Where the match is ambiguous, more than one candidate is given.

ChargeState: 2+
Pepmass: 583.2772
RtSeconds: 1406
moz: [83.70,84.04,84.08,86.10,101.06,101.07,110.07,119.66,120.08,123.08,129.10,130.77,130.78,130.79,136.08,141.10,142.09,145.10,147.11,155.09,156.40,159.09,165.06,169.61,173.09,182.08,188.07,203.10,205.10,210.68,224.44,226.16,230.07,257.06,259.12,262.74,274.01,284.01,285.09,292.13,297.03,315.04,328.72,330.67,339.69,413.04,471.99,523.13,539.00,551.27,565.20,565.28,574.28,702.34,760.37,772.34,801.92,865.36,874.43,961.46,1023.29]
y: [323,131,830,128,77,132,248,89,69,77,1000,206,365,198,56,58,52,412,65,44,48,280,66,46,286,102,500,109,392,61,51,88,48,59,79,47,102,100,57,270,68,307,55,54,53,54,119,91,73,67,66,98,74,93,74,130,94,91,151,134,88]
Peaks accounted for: 205.10 -> y1, 292.13 -> y2, 865.36 -> y7, 173.09 -> b2, 874.43 -> b8, 961.46 -> b9, 145.10 -> a2, 84.04 -> imm(Q-17), 84.08 -> imm(K-17), 101.07 -> imm(Q), 159.09 -> imm(W)
Possible peptides:
- TAKKDSDQSW | 90%
Modifications: none | Calculated mass: 1164.5411 Da | Backbone bonds with an ion: 4 of 9 | Taxon: Homo sapiens | Order taken from the database: T1-A2, K4-Q8

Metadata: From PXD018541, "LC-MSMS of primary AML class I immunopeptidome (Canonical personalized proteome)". Sample source (organism): Homo sapiens. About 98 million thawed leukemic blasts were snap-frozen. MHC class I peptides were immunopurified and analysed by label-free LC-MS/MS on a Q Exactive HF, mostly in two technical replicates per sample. Digestion protocol: none (no protease). Data acquired on Q Exactive HF.